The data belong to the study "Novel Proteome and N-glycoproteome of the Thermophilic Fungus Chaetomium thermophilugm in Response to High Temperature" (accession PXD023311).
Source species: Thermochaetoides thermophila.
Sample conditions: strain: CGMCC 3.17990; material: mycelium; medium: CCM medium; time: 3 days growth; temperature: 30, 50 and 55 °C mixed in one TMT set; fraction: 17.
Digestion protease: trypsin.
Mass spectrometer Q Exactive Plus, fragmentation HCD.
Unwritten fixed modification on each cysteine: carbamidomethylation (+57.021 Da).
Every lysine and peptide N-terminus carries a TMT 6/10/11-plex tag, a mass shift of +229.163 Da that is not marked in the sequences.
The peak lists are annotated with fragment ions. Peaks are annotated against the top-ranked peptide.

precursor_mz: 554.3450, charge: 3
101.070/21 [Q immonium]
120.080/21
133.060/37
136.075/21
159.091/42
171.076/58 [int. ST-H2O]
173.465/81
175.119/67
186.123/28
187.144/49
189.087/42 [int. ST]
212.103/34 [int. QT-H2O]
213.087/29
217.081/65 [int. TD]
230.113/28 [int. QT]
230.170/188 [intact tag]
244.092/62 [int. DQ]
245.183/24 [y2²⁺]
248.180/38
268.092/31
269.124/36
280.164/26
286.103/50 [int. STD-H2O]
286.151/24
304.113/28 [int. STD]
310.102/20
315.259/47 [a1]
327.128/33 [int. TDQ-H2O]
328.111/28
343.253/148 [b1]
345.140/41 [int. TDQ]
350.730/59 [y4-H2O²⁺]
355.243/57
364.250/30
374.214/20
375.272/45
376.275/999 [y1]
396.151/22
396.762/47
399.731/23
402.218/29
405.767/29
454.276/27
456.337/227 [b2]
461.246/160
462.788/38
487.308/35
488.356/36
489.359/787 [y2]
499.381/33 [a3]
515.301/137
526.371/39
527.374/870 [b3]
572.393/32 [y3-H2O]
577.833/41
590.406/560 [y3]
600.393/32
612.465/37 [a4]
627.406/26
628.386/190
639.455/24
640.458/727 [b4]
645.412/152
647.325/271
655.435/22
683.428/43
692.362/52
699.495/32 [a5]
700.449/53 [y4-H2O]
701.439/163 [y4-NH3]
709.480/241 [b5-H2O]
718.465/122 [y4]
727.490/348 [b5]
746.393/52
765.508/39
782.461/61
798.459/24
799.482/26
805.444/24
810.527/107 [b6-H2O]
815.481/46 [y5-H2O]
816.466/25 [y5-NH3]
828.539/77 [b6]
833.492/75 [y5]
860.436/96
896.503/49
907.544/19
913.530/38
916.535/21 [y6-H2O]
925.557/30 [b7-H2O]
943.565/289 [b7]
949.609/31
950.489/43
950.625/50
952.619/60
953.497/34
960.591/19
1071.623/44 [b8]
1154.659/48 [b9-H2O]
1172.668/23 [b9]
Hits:
* LLALSTDQTIK, probability 99%
Modified residues: only the fixed ones
Chemical formula: C69[13C]8H135N15[15N]2O22
Mass error: -2.7 ppm
Intensity explained: 71%
Backbone bonds with an ion: 10 of 10
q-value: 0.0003
Protein: Mediator of RNA polymerase II transcription subunit 16 (MED16, G0SEV7)
Protein positions: 725-735
Observed mass: 1660.013 Da
Order not shown by the fragments: none